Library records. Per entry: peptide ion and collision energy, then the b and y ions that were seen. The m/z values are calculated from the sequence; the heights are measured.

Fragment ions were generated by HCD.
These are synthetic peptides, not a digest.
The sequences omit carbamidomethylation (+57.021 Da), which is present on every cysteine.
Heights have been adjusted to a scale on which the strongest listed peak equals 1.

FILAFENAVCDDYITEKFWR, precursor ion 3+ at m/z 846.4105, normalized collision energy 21
175.119 / 0.012 (y1)
261.160 / 0.544 (b2)
361.198 / 0.013 (y2)
374.244 / 0.297 (b3)
433.730 / 0.012 (y6^2)
445.281 / 0.209 (b4)
490.272 / 0.010 (y7^2)
508.267 / 0.024 (y3)
571.803 / 0.012 (y8^2)
592.349 / 0.097 (b5)
629.317 / 0.022 (y9^2)
686.830 / 0.015 (y10^2)
721.392 / 0.058 (b6)
766.846 / 0.120 (y11^2)
816.380 / 0.186 (y12^2)
835.435 / 0.028 (b7)
851.898 / 0.110 (y13^2)
866.452 / 0.017 (y6)
906.472 / 0.036 (b8)
908.920 / 0.296 (y14^2)
973.441 / 0.396 (y15^2)
1005.540 / 0.019 (b9)
1046.975 / 0.770 (y16^2)
1082.494 / 0.645 (y17^2)
1139.036 / 1.000 (y18^2)
1142.599 / 0.018 (y8)
1165.571 / 0.010 (b10)
1195.578 / 0.010 (y19^2)
1257.626 / 0.009 (y9)
1532.684 / 0.011 (y11)

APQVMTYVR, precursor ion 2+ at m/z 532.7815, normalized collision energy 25
169.097 / 0.100 (b2)
175.119 / 0.060 (y1)
274.187 / 0.012 (y2)
297.156 / 0.081 (b3)
396.224 / 0.106 (b4)
437.251 / 0.055 (y3)
448.737 / 0.066 (y7^2)
497.263 / 1.000 (y8^2)
527.265 / 0.039 (b5)
538.298 / 0.166 (y4)
669.339 / 0.394 (y5)
768.407 / 0.362 (y6)
896.466 / 0.310 (y7)
993.519 / 0.019 (y8)

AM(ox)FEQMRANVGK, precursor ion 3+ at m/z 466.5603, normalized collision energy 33
147.113 / 0.856 (y1)
204.134 / 0.580 (y2)
219.080 / 0.165 (b2)
303.203 / 0.101 (y3)
388.216 / 0.069 (y7^2)
452.245 / 0.278 (y8^2)
488.283 / 0.068 (y5)
516.766 / 0.460 (y9^2)
590.301 / 1.000 (y10^2)
644.384 / 0.107 (y6)
663.818 / 0.034 (y11^2)
775.424 / 0.230 (y7)
903.483 / 0.280 (y8)
1032.526 / 0.167 (y9)

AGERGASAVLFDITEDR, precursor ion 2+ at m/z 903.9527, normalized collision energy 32
129.066 / 0.033 (b2)
175.119 / 0.907 (y1)
258.108 / 0.045 (b3)
290.146 / 0.270 (y2)
400.206 / 0.036 (b9^2)
414.210 / 0.156 (b4)
456.749 / 0.051 (b10^2)
520.236 / 0.138 (y4)
587.796 / 0.066 (b12^2)
629.300 / 0.032 (b7)
633.320 / 1.000 (y5)
633.322 / 1.000 (y11^2)
694.862 / 0.038 (b14^2)
700.337 / 0.091 (b8)
748.347 / 0.141 (y6)
775.402 / 0.257 (y14^2)
799.406 / 0.222 (b9)
839.923 / 0.070 (y15^2)
868.434 / 0.074 (y16^2)
912.490 / 0.188 (b10)
1008.500 / 0.206 (y8)
1059.558 / 0.108 (b11)
1107.568 / 0.125 (y9)
1174.585 / 0.891 (b12)
1178.605 / 0.102 (y10)
1265.637 / 0.086 (y11)
1287.669 / 0.070 (b13)
1336.674 / 0.076 (y12)
1388.717 / 0.036 (b14)
1393.696 / 0.185 (y13)
1517.759 / 0.069 (b15)
1632.786 / 0.260 (b16)
1735.861 / 0.033 (y16)

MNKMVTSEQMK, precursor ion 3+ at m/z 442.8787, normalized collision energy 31
147.113 / 0.259 (y1)
246.091 / 0.107 (b2)
278.153 / 0.264 (y2)
311.647 / 0.039 (y5^2)
362.171 / 0.051 (y6^2)
374.186 / 0.335 (b3)
406.212 / 0.198 (y3)
505.226 / 0.392 (b4)
535.254 / 0.303 (y4)
541.273 / 0.122 (y9^2)
598.294 / 0.189 (y10^2)
604.295 / 0.196 (b5)
622.286 / 1.000 (y5)
723.334 / 0.838 (y6)
822.403 / 0.431 (y7)
953.443 / 0.399 (y8)

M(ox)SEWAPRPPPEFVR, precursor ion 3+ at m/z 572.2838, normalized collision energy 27
175.119 / 0.041 (y1)
235.075 / 0.256 (b2)
324.179 / 0.004 (y5^2)
364.117 / 0.191 (b3)
372.706 / 0.011 (y6^2)
421.232 / 0.048 (y7^2)
437.697 / 0.025 (b7^2)
486.224 / 0.014 (b8^2)
499.283 / 0.027 (y8^2)
547.809 / 0.894 (y9^2)
550.197 / 0.039 (b4)
550.298 / 0.012 (y4)
583.327 / 0.710 (y10^2)
621.234 / 0.032 (b5)
647.351 / 0.042 (y5)
676.367 / 1.000 (y11^2)
740.888 / 0.502 (y12^2)
744.404 / 0.024 (y6)
784.404 / 0.397 (y13^2)
841.457 / 0.081 (y7)
874.388 / 0.008 (b7)

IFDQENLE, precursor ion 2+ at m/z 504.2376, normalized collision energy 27
148.060 / 1.000 (y1)
261.145 / 0.244 (y2)
376.187 / 0.078 (b3)
504.230 / 0.273 (y4)
504.245 / 0.273 (b4)
633.288 / 0.203 (b5)
747.316 / 0.569 (y6)
747.331 / 0.569 (b6)
860.415 / 0.197 (b7)

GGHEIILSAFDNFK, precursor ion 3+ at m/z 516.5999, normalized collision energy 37
147.113 / 0.107 (y1)
252.109 / 0.192 (b3)
294.181 / 0.224 (y2)
304.164 / 0.021 (b6^2)
335.663 / 0.029 (y5^2)
381.152 / 0.759 (b4)
404.222 / 0.015 (b8^2)
408.224 / 0.289 (y3)
494.236 / 1.000 (b5)
523.251 / 0.364 (y4)
607.320 / 0.592 (b6)
670.320 / 0.578 (y5)
720.404 / 0.059 (b7)
741.357 / 0.233 (y6)
807.436 / 0.021 (b8)
828.389 / 0.480 (y7)
941.473 / 0.038 (y8)

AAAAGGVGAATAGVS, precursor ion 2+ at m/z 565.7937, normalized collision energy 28
106.050 / 0.078 (y1)
143.081 / 1.000 (b2)
205.118 / 0.059 (y2)
214.119 / 0.115 (b3)
285.156 / 0.087 (b4)
333.177 / 0.013 (y4)
342.177 / 0.030 (b5)
399.199 / 0.033 (b6)
434.225 / 0.017 (y5)
498.267 / 0.082 (b7)
505.262 / 0.014 (y6)
555.289 / 0.072 (b8)
626.326 / 0.060 (b9)
633.320 / 0.014 (y8)
697.363 / 0.066 (b10)
798.410 / 0.063 (b11)
869.448 / 0.013 (b12)
926.469 / 0.206 (b13)

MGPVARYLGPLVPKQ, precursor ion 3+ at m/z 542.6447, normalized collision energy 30
147.076 / 0.213 (y1)
186.616 / 0.004 (y3^2)
189.069 / 0.115 (b2)
236.150 / 0.004 (y4^2)
275.171 / 0.072 (y2)
286.122 / 0.053 (b3)
306.668 / 0.005 (b6^2)
341.218 / 0.210 (y6^2)
369.729 / 0.044 (y7^2)
372.224 / 1.000 (y3)
385.190 / 0.010 (b4)
388.200 / 0.015 (b7^2)
444.742 / 0.009 (b8^2)
471.293 / 0.160 (y4)
473.252 / 0.017 (b9^2)
521.779 / 0.027 (b10^2)
578.321 / 0.020 (b11^2)
584.377 / 0.058 (y5)
585.853 / 0.033 (y10^2)
612.329 / 0.014 (b6)
621.372 / 0.267 (y11^2)
627.855 / 0.005 (b12^2)
670.906 / 0.181 (y12^2)
681.429 / 0.069 (y6)
719.432 / 0.205 (y13^2)
738.451 / 0.096 (y7)
740.429 / 0.011 (b14^2)
747.943 / 0.505 (y14^2)
775.392 / 0.033 (b7)
851.535 / 0.007 (y8)
888.476 / 0.044 (b8)
945.497 / 0.085 (b9)
1014.598 / 0.004 (y9)
1155.634 / 0.017 (b11)
1254.703 / 0.025 (b12)

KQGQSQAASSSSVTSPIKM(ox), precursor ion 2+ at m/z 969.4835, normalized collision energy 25
257.161 / 0.088 (b2)
294.148 / 0.668 (y2)
442.241 / 0.102 (b4)
504.285 / 1.000 (y4)
529.273 / 0.104 (b5)
591.317 / 0.425 (y5)
657.331 / 0.208 (b6)
692.365 / 0.300 (y6)
717.845 / 0.077 (b15^2)
728.369 / 0.287 (b7)
766.371 / 0.095 (b16^2)
791.433 / 0.092 (y7)
799.406 / 0.425 (b8)
822.913 / 0.271 (b17^2)
878.465 / 0.178 (y8)
886.438 / 0.244 (b9)
886.961 / 0.482 (b18^2)
905.436 / 0.781 (y18^2)
965.497 / 0.104 (y9)
973.470 / 0.130 (b10)
1052.529 / 0.196 (y10)
1060.502 / 0.066 (b11)
1139.561 / 0.336 (y11)
1147.534 / 0.081 (b12)
1210.598 / 0.197 (y12)
1246.602 / 0.248 (b13)
1281.635 / 0.182 (y13)
1347.650 / 0.154 (b14)
1434.682 / 0.250 (b15)

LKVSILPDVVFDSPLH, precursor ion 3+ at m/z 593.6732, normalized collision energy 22
156.077 / 0.053 (y1)
242.186 / 0.022 (b2)
358.174 / 0.223 (y6^2)
366.214 / 0.081 (y3)
407.708 / 0.182 (y7^2)
428.287 / 0.069 (b4)
433.771 / 0.056 (b8^2)
453.246 / 0.174 (y4)
457.243 / 0.013 (y8^2)
483.305 / 0.164 (b9^2)
532.839 / 0.157 (b10^2)
541.371 / 0.123 (b5)
563.282 / 0.281 (y10^2)
568.273 / 0.489 (y5)
619.824 / 0.088 (y11^2)
654.455 / 0.202 (b6)
663.887 / 0.021 (b12^2)
715.341 / 1.000 (y6)
814.409 / 0.243 (y7)
866.535 / 0.185 (b8)
913.478 / 0.017 (y8)
965.603 / 0.469 (b9)
1028.505 / 0.019 (y9)
1064.671 / 0.200 (b10)
1125.557 / 0.013 (y10)